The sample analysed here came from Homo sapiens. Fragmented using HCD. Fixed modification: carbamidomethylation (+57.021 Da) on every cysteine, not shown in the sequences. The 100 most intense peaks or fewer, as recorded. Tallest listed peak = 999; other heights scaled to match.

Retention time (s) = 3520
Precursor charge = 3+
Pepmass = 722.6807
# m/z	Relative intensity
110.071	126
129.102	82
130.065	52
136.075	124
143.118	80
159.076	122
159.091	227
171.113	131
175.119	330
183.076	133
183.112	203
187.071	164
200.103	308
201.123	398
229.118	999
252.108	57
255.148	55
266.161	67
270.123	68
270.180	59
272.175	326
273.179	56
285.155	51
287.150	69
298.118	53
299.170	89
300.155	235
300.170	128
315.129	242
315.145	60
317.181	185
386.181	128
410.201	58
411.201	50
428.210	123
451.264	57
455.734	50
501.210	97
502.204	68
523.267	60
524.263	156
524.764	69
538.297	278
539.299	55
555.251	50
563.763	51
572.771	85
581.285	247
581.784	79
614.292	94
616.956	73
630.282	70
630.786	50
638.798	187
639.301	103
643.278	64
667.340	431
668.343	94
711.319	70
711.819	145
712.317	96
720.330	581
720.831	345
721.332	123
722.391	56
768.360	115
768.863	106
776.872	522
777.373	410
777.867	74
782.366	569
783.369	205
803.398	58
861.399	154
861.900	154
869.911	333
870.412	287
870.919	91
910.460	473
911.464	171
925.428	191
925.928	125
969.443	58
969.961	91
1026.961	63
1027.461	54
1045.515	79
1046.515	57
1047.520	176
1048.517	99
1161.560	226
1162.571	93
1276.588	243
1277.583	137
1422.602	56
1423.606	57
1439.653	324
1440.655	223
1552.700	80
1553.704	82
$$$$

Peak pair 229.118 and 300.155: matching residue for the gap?
The gap equals 71.037 and corresponds to alanine (A), which has a residue mass of 71.037.

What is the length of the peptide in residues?
A total of 17 residues.

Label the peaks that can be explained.
y(1)+ +R 175.119, y(3)+ +YL 451.264, y(4)+ +S 538.297, y(5)+ +E 667.340, y(6)+ +D 782.366, y(7)+ +K 910.460, y(7)++ 455.734, y(8)+ +H 1047.520, y(8)++ 524.263, y(9)+ +N 1161.560, y(9)++ 581.285, y(10)+ +D 1276.588, y(10)++ 638.798, y(11)+ +Y 1439.653, y(11)++ 720.330, y(12)++ +L 776.872, y(13)++ +W 869.911, b(2)+ +LD 229.118, b(3)+ +A 300.155, b(4)+ +Q 428.210, b(5)+ +W 614.292, y(9)-NH3++ 572.771, y(10)-NH3++ 630.282, y(11)-H2O++ 711.319, y(11)-NH3++ 711.819, y(12)-NH3++ 768.360, y(13)-NH3++ 861.399, y(14)-NH3++ 925.428, b(4)-H2O+ 410.201, a(2)+ 201.123, internal DA-CO 159.076, internal DA 187.071, internal AQ 200.103, internal NH 252.108, internal HK 266.161, internal WL-CO 272.175, internal QW-CO 287.150, internal WL 300.170, internal DAQ 315.129, internal QW 315.145, internal AQW 386.181, internal DAQW 501.210, immonium H 110.071, immonium Y 136.075, immonium W 159.091, internal WL-CO iso1 273.179, y(8)++ iso1 524.764, y(4)+ iso1 539.299, y(9)++ iso1 581.784, y(10)-NH3++ iso1 630.786, y(10)++ iso1 639.301, y(5)+ iso1 668.343, y(11)-NH3++ iso1 712.317, y(11)++ iso1 720.831, y(11)++ iso2 721.332, y(12)-NH3++ iso1 768.863, y(12)++ iso1 777.373, y(6)+ iso1 783.369, y(13)-NH3++ iso1 861.900, y(13)++ iso1 870.412, y(13)++ iso2 870.919, y(7)+ iso1 911.464, y(14)-NH3++ iso1 925.928, y(8)+ iso1 1048.517, y(9)+ iso1 1162.571, y(10)+ iso1 1277.583, y(11)+ iso1 1440.655

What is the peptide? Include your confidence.
LDAQWLYDNHKDESYLR
Chance of being right: 0.99

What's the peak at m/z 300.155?
The signal at m/z 300.155 is annotated b(3)+: the first 3 residues (LDA), charge 1+.

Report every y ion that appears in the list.
y1, y3, y4, y5, y6, y7, y8, y9, y10, y11, y12 and y13.

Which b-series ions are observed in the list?
b2, b3, b4 and b5.